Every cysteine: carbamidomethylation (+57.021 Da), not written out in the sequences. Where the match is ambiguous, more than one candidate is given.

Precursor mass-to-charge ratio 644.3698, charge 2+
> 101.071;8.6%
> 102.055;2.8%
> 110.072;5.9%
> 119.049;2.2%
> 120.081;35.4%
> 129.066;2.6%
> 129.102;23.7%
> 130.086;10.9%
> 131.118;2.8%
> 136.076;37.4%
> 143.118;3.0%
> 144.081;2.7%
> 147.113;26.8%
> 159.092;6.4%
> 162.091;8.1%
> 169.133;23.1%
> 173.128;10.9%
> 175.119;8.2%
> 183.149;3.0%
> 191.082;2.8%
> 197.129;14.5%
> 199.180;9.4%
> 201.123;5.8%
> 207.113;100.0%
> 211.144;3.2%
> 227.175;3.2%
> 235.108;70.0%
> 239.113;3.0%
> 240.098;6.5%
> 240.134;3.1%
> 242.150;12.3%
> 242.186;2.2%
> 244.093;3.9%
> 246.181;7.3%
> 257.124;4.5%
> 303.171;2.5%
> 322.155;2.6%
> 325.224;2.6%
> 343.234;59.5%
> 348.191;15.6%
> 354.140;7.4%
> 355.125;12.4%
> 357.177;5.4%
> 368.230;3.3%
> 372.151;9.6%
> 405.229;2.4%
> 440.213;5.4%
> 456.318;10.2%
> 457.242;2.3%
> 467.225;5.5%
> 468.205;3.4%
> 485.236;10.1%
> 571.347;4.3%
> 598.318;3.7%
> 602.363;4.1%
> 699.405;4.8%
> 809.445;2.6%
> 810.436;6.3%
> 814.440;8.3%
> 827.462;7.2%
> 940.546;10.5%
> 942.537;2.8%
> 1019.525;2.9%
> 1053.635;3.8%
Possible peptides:
1) SFIIQQDIPVK, 99%
Modified residues: none
Elemental formula: C60H98N14O17
Error: +1.2 ppm
Intensity explained: 74%
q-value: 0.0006
Neutral mass: 1286.725 Da
Cleavage: one end was not made by the enzyme
Residues whose order the peaks leave open: S1-F2
Ions assigned:
* 207.113 = a2
* 235.108 = b2
* 343.234 = y3
* 120.081 = imm. F
* 147.113 = y1
* 129.102 = y1-18
* 169.133 = internal-PV-28
* 348.191 = b3
* 197.129 = internal-PV
* 242.150 = internal-IQ
* 130.086 = y1-17
* 940.546 = y8
* 456.318 = y4
* 485.236 = internal-IQQD
* 372.151 = internal-QQD
* 199.180 = internal-II-28
* 101.071 = imm. Q
* 246.181 = y2
* 827.462 = y7
* 810.436 = y7-17
* 357.177 = internal-QDI
* 699.405 = y6
* 257.124 = internal-QQ
* 571.347 = y5
* 244.093 = internal-QD
* 1053.635 = y9
* 211.144 = internal-IP
* 227.175 = internal-II
* 183.149 = internal-IP-28
* 325.224 = y3-18
* 809.445 = y7-18
* 405.229 = y7-18^2

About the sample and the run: The material is from Rattus norvegicus. The digest was prepared with trypsin.